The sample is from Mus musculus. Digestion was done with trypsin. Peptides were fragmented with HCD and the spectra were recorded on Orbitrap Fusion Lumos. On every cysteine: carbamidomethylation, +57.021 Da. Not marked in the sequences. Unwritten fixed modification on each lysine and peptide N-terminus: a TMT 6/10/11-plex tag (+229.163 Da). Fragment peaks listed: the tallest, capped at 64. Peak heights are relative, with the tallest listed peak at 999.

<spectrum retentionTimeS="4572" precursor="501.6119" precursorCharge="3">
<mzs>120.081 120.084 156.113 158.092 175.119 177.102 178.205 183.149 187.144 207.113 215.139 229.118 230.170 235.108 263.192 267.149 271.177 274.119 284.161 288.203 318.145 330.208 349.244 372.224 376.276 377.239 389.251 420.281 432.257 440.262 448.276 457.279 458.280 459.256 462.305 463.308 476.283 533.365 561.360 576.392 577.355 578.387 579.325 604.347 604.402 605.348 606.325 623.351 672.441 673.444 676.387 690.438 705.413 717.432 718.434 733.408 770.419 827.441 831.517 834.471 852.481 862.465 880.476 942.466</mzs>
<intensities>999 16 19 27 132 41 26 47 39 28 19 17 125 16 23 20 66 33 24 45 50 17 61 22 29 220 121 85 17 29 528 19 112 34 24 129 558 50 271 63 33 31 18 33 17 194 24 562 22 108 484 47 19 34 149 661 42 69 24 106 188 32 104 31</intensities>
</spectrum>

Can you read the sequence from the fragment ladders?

Charge 3+ and m/z 501.6119 put the neutral mass of the precursor at 1501.814 Da.

y ions: C-terminus first, starting mass water plus a proton (19.018):
y1 175.119: +156.101 = R
y2 288.203: +113.084 = L/I
y3 389.251: +101.048 = T
y4 476.283: +87.032 = S
y5 623.351: +147.068 = F
y6 770.419: +147.068 = F
y7 827.441: +57.022 = G
y8 942.466: +115.025 = D
MH+ - last y ion: 560.36 = a stretch that the mass alone does not identify

For the b series, read from the N-terminus and start from a proton (1.007):
b1 377.239: +376.232 = F with the terminal +229.16
b2 448.276: +71.037 = A
b3 561.360: +113.084 = L/I
b4 676.387: +115.027 = D
b5 733.408: +57.021 = G
b6 880.476: +147.068 = F

Record: peptide FALDGFFSTIR, matched; mass 1501.813 Da, calculated. These steps cannot tell L from I.

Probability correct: 99%
Assignments: Imm-F (120.081), y1-NH3 (158.092), y1 (175.119), internal TI-CO (187.144), internal FS-CO (207.113), internal TI (215.139), internal LD (229.118), intact tag (230.170), internal FS (235.108), y2-NH3 (271.177), y2 (288.203), a1 (349.244), y3-NH3 (372.224), b1 (377.239), y3 (389.251), a2 (420.281), b2 (448.276), y4-NH3 (459.256), y4 (476.283), a3 (533.365), b3 (561.360), y5-NH3 (606.325), y5 (623.351), b4 (676.387), a5 (705.413), b5 (733.408), y6 (770.419), y7 (827.441), a6 (852.481), b6-H2O (862.465), b6 (880.476), y8 (942.466)
Further peaks fit a co-eluting peptide: LDFLIPLSK [z=3] - y1 (376.276), b2 (458.280), y2 (463.308), y3 (576.392), b3 (605.348), y4 (673.444), b4 (718.434), b5 (831.517)